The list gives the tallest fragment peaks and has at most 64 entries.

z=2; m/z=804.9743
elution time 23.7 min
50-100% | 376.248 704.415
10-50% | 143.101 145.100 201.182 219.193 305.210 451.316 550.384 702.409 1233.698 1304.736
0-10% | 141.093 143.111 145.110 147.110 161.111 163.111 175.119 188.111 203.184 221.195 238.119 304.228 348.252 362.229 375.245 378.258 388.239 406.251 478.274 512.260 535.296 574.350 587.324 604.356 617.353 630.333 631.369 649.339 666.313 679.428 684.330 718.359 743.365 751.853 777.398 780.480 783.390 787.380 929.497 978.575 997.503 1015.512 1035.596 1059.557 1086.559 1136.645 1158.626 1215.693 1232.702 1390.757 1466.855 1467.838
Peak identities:
* 376.25 = b1
* 1233.70 = y9
* 451.32 = y1
* 305.21 = intact tag
* 550.38 = y2
* 348.25 = a1
* 1035.60 = y7
* 617.35 = y9++
* 978.58 = y6
* 679.43 = y3
* 631.37 = b4
* 1059.56 = b8
* 780.48 = y4
* 574.35 = b3
* 1215.69 = y9-H2O
* 1158.63 = b9
* 1136.65 = y8
Matches:
#1 [+304.2054]-APTGPTTEVK[+304.2054] 99%
PTMs: an iTRAQ 8-plex tag on the N-terminus and an iTRAQ 8-plex tag on K10
Formula: C57[13C]14H121N17[15N]2O22
Calculated mass: 1607.9344 Da
Mass error: -0.2 ppm
Explained intensity: 42%
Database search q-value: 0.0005
Protein match: Elongation factor 1-alpha (EF1A, E3T0W9)
Position in protein: 281-290
Organism: Penaeus vannamei
Neutral mass: 1607.934 Da
Peptide ends: one end was not made by the enzyme
Residues the ladder does not order: P5-T6

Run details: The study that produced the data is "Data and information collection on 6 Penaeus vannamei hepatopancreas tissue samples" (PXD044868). Sampled organism(s): Penaeus vannamei. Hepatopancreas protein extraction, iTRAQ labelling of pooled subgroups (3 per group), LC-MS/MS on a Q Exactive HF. Sample conditions: material: hepatopancreas; treatment: white spot syndrome virus infection; time: 12 h post infection. Peptides were generated by digestion with trypsin. Instrument | Q Exactive HF.